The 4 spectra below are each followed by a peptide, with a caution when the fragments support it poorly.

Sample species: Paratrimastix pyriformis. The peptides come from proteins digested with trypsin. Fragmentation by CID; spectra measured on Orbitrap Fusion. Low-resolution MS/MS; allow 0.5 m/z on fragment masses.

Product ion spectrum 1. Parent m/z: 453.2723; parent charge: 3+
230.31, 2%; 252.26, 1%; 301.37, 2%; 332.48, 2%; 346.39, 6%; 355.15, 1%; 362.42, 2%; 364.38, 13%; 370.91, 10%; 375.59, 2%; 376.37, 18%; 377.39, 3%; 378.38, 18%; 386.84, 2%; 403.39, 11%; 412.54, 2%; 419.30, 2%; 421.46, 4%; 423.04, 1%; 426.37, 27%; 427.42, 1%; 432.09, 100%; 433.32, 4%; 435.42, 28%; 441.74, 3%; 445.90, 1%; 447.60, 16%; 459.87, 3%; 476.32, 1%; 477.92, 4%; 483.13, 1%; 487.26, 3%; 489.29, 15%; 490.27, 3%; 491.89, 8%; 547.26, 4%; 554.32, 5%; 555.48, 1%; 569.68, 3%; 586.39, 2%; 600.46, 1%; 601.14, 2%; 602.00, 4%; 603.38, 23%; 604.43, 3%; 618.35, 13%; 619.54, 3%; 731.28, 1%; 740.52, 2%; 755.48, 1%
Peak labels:
* 376.37 = y1 +K(+229.16)
* 489.29 = y2 +I
* 603.38 = y3 +N
* 370.91 = y4++ +H
* 441.74 = y6++ +AA
* 547.26 = b3 +(+229.16)-VM(+15.99)A
* 618.35 = b4 +A
* 378.38 = b5++ +H
* 435.42 = b6++ +N
* 491.89 = b7++ +I
* 426.37 = b6-H2O++
* 447.60 = precursor-H2O+++
* 377.39 = y1 13C
* 490.27 = y2 13C
* 604.43 = y3 13C
* 619.54 = b4 13C
Best candidate: (+229.16)-VM(+15.99)AAHNIK(+229.16)
ID confidence: almost certain, 99%
Could also be: -

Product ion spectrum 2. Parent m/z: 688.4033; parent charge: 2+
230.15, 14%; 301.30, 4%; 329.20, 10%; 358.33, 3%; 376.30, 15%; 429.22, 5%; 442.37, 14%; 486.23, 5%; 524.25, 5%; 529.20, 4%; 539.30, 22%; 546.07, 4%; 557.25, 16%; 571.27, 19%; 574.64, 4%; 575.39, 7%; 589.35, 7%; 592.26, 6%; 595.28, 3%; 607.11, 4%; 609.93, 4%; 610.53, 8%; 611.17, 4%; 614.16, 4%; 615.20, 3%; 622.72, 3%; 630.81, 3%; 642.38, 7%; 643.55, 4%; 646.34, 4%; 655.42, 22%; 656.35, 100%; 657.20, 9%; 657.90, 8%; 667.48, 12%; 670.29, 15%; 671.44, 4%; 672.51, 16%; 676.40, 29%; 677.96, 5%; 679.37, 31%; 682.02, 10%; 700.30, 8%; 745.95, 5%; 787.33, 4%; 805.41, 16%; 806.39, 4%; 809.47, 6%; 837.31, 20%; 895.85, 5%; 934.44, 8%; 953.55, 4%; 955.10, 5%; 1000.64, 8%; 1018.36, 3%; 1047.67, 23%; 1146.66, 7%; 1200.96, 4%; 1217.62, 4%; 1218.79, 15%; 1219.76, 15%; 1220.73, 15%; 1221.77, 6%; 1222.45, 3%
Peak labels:
* 376.30 = y1 +K(+229.16)
* 539.30 = y2 +Y
* 676.40 = y3 +H
* 805.41 = y4 +E
* 934.44 = y5 +E
* 1047.67 = y6 +L
* 524.25 = y6++
* 329.20 = b1 +(+229.16)-V
* 442.37 = b2 +L
* 571.27 = b3 +E
* 700.30 = b4 +E
* 837.31 = b5 +H
* 1000.64 = b6 +Y
* 358.33 = y1-H2O
* 787.33 = y4-H2O
* 301.30 = a1
* 809.47 = a5
* 679.37 = precursor-H2O++
* 806.39 = y4 13C
Best candidate: (+229.16)-VLEEHYK(+229.16)
ID confidence: almost certain, 99%
Could also be: -

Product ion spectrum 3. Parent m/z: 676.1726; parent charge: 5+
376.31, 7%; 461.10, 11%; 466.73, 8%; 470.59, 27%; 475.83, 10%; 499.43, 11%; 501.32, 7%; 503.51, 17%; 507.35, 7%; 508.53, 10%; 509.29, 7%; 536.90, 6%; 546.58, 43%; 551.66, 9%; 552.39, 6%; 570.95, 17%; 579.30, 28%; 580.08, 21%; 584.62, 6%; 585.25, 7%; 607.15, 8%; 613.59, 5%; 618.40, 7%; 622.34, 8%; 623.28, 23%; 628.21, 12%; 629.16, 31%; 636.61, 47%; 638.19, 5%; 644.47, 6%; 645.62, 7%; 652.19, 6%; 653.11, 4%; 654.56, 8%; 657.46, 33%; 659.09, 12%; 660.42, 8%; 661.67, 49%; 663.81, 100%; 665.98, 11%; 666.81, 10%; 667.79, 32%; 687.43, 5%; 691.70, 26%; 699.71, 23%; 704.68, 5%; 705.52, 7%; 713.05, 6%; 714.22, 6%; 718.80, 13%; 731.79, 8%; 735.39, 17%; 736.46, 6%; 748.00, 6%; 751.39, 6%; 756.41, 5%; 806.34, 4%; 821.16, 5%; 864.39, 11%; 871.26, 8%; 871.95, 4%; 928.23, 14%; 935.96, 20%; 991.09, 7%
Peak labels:
* 376.31 = y1 +K(+229.16)
* 507.35 = y2 +M
* 735.39 = y4 +VE
* 864.39 = y5 +E
* 871.26 = y13++
* 935.96 = y14++ +E
* 657.46 = y15+++ +V
* 570.95 = b7++
* 636.61 = b8++ or y3
* 736.46 = y4 13C
Best candidate: (+229.16)-AEK(+229.16)PAANMHVEVM(+15.99)IPVLAHEVEMK(+229.16)
ID confidence: about even, 55%
Could also be: (+229.16)-AEK(+229.16)PAANM(+15.99)HVEVMIPVLAHEVEMK(+229.16), about even, 45%
These differ only in where the modification sits.

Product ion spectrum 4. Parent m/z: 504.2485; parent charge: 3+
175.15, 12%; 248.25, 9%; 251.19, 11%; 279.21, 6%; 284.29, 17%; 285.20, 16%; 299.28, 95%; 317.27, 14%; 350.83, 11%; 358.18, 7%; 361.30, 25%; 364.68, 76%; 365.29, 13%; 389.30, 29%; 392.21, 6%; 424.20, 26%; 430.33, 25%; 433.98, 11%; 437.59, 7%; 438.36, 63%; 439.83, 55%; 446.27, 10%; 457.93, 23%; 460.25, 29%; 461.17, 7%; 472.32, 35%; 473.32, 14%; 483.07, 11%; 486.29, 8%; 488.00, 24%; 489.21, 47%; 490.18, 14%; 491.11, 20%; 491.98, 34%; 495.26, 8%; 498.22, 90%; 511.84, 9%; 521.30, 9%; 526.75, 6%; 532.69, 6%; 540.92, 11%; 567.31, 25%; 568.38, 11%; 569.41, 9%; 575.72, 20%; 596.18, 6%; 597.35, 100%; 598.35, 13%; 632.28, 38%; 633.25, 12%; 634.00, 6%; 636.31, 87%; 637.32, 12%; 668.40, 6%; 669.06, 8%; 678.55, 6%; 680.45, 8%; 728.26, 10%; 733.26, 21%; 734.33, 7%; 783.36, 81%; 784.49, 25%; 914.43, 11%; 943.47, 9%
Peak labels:
* 175.15 = y1 +R
* 361.30 = y3 +GE
* 489.21 = y4 +Q
* 636.31 = y5 +F
* 783.36 = y6 +F
* 392.21 = y6++
* 914.43 = y7 +M
* 457.93 = y7++
* 460.25 = b2 +(+229.16)-TE
* 597.35 = b3 +H
* 299.28 = b3++
* 728.26 = b4 +M
* 364.68 = b4++
* 438.36 = b5++ +F
* 511.84 = b6++ +F
* 575.72 = b7++ +Q
* 669.06 = b9++ +GE
* 498.22 = precursor-H2O+++
* 461.17 = b2 13C
* 490.18 = y4 13C
* 598.35 = b3 13C
* 637.32 = y5 13C
* 784.49 = y6 13C
Best candidate: (+229.16)-TEHMFFQGER
ID confidence: almost certain, 99%
Could also be: -